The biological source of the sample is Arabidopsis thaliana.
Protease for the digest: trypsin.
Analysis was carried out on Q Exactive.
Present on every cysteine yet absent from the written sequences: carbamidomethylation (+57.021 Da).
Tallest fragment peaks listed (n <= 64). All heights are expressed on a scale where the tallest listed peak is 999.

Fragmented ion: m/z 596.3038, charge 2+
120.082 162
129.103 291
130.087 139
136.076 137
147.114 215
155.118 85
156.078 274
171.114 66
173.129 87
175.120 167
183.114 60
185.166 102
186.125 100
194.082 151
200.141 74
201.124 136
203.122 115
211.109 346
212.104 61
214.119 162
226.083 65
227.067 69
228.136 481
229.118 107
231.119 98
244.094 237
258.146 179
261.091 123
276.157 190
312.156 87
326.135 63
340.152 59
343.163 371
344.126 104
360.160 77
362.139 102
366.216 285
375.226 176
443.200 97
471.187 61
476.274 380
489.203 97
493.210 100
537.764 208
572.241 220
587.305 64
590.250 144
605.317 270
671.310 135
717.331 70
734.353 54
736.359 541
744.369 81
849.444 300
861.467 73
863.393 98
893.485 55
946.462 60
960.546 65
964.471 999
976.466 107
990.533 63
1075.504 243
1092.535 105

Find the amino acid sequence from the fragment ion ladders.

The 2+ precursor ion, m/z 596.3038, has neutral mass 1190.593 Da.

y-ion ladder, read starting at the C-terminus, from H2O plus a proton (19.018):
y1 147.114: +128.096 = K
y2 276.157: +129.043 = E
y3 375.226: +99.069 = V
y4 476.274: +101.048 = T
y5 605.317: +129.043 = E
y6 736.359: +131.042 = M
y7 849.444: +113.085 = L/I
y8 964.471: +115.027 = D
y9 1092.535: +128.064 = Q
From the last y ion to the whole peptide (MH+): 99.07 = V

From the N-terminus, the b series, with one proton (1.007) as its origin:
b2 228.136: +227.129 = possibly A + R, or L/I + N, or Q + V (order not shown)
b3 343.163: +115.027 = D

The peptide VQDIMETVEK is the match, with a theoretical mass of 1190.585 Da. The masses do not tell L from I, so that choice is not read from the ladders.

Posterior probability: 0.99
Fragment matches:
- y1-H2O, 129.103
- y1-NH3, 130.087
- y1, 147.114
- internal TV-CO, 173.129
- internal TV-H2O, 183.114
- a2, 200.141
- internal TV, 201.124
- b2-NH3, 211.109
- b2, 228.136
- internal DI, 229.118
- internal QD, 244.094
- y2-H2O, 258.146
- internal ME, 261.091
- y2, 276.157
- b3-NH3, 326.135
- b3, 343.163
- internal DIM, 360.160
- internal MET, 362.139
- y3, 375.226
- y4, 476.274
- internal DIME, 489.203
- y9-H2O++, 537.764
- y5, 605.317
- y6, 736.359
- y7, 849.444
- y8-H2O, 946.462
- y8, 964.471
- y9-NH3, 1075.504
- y9, 1092.535